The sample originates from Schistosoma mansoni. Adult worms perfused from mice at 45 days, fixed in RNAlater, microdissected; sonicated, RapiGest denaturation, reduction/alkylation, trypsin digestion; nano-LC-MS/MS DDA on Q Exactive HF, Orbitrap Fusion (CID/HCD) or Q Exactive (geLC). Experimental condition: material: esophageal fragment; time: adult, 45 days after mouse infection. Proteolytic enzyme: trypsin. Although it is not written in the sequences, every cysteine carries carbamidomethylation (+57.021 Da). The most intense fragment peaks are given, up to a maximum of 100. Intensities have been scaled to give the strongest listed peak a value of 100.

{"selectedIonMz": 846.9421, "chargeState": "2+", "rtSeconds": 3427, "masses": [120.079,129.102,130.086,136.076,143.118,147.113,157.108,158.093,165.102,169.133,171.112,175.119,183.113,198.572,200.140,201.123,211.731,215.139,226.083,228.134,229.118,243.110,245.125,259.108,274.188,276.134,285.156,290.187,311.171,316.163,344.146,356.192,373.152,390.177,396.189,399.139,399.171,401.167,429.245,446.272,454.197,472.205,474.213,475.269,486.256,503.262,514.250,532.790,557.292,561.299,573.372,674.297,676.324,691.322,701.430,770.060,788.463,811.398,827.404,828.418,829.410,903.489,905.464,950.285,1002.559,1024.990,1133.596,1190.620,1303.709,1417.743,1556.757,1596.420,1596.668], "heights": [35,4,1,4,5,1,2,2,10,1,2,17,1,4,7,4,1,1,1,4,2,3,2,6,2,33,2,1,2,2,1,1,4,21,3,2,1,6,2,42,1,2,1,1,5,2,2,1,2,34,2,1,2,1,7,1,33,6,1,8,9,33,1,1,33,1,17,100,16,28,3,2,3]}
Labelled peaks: y12 = 1190.620 | imm(F) = 120.079 | y8 = 788.463 | y10 = 1002.559 | y9 = 903.489 | b2 = 276.134 | y14 = 1417.743 | b3 = 390.177 | y1 = 175.119 | y11 = 1133.596 | y13 = 1303.709 | y7 = 701.430 | int. NI-CO = 200.140 | b2-NH3 = 259.108 | int. IG-CO = 143.118 | int. SL = 201.123 | b3-NH3 = 373.152 | int. NI = 228.134 | int. QN = 243.110 | y1-NH3 = 158.093 | y2 = 274.188 | y5 = 573.372 | int. IG = 171.112 | b4 = 503.262 | int. NIG = 285.156 | y1-H2O = 157.108 | int. QNI = 356.192 | int. SL-H2O = 183.113 | b6 = 691.322 | a4 = 475.269 | b6-NH3 = 674.297
Best hit: FQNIGMVDSGASLVVR - near certain
PTMs: none
Molecular formula: C73H121N21O23S
Calculated monoisotopic mass: 1691.8665 Da
Error: +1.9 ppm
Matched intensity: 70%
Bond coverage: 11 of 15
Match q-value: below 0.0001
Protein: Putative heat shock protein 70 (Hsp70)-interacting protein (G4VMR7)
Protein positions: 423-438
Species: Schistosoma mansoni
Stretches of unproven order: F1-Q2, G10-A11, S12-V14